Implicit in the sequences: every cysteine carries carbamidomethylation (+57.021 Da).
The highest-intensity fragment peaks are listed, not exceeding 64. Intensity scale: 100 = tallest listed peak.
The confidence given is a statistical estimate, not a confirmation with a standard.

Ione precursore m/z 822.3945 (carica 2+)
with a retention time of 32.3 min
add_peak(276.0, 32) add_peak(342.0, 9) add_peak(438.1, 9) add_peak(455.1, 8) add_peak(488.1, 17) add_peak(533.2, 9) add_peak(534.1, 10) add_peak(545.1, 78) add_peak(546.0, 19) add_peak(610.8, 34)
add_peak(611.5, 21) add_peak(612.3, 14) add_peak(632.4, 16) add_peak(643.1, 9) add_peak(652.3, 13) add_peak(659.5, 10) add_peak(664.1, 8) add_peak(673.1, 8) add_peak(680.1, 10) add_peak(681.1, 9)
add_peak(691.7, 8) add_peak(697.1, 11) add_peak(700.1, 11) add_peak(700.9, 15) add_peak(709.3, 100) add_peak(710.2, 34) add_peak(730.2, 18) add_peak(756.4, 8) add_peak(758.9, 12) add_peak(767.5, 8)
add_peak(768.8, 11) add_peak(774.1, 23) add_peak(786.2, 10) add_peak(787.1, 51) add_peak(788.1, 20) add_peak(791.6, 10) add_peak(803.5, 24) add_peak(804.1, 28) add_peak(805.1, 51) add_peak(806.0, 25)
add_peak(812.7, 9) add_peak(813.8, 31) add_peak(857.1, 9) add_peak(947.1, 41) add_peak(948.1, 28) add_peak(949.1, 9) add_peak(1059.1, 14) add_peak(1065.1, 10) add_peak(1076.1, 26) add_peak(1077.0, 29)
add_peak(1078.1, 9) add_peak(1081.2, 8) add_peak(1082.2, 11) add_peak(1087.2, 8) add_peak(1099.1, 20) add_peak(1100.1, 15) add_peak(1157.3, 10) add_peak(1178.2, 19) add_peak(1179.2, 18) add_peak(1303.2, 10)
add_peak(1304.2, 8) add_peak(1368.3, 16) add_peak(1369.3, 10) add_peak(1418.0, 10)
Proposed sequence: IINGGLECGGQGPDTR
Probability: 99%
Not ruled out: none
PTMs: only the fixed ones; Formula: C66H110N22O25S; Calculated mass: 1642.7733 Da; Mass error: +0.7 ppm; Bond coverage: 11 of 15; Neutral mass: 1642.774 Da; Specificity: one end was not made by the enzyme; Residues the ladder does not order: P13-D14, T15-R16
Annotation:
add_peak(276.0, 32)[y2] add_peak(342.0, 9)[?] add_peak(438.1, 9)[b5-NH3] add_peak(455.1, 8)[b5] add_peak(488.1, 17)[y4] add_peak(533.2, 9)[?] add_peak(534.1, 10)[?] add_peak(545.1, 78)[y5] add_peak(546.0, 19)[y5 iso1] add_peak(610.8, 34)[?]
add_peak(611.5, 21)[?] add_peak(612.3, 14)[?] add_peak(632.4, 16)[?] add_peak(643.1, 9)[?] add_peak(652.3, 13)[y13²⁺] add_peak(659.5, 10)[?] add_peak(664.1, 8)[?] add_peak(673.1, 8)[y6] add_peak(680.1, 10)[b7-NH3] add_peak(681.1, 9)[?]
add_peak(691.7, 8)[?] add_peak(697.1, 11)[b7] add_peak(700.1, 11)[?] add_peak(700.9, 15)[?] add_peak(709.3, 100)[y14²⁺] add_peak(710.2, 34)[?] add_peak(730.2, 18)[y7] add_peak(756.4, 8)[?] add_peak(758.9, 12)[?] add_peak(767.5, 8)[?]
add_peak(768.8, 11)[?] add_peak(774.1, 23)[?] add_peak(786.2, 10)[?] add_peak(787.1, 51)[y8] add_peak(788.1, 20)[y8 iso1] add_peak(791.6, 10)[?] add_peak(803.5, 24)[?] add_peak(804.1, 28)[?] add_peak(805.1, 51)[?] add_peak(806.0, 25)[?]
add_peak(812.7, 9)[?] add_peak(813.8, 31)[?] add_peak(857.1, 9)[b8] add_peak(947.1, 41)[y9] add_peak(948.1, 28)[y9 iso1] add_peak(949.1, 9)[?] add_peak(1059.1, 14)[?] add_peak(1065.1, 10)[?] add_peak(1076.1, 26)[y10] add_peak(1077.0, 29)[?]
add_peak(1078.1, 9)[?] add_peak(1081.2, 8)[b11-H2O] add_peak(1082.2, 11)[?] add_peak(1087.2, 8)[?] add_peak(1099.1, 20)[b11] add_peak(1100.1, 15)[b11 iso1] add_peak(1157.3, 10)[?] add_peak(1178.2, 19)[?] add_peak(1179.2, 18)[?] add_peak(1303.2, 10)[y13]
add_peak(1304.2, 8)[y13 iso1] add_peak(1368.3, 16)[b14] add_peak(1369.3, 10)[b14 iso1] add_peak(1418.0, 10)[?]

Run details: Digestion: trypsin. Frag. method: CID. MS2 resolution: low (0.5 m/z tolerance).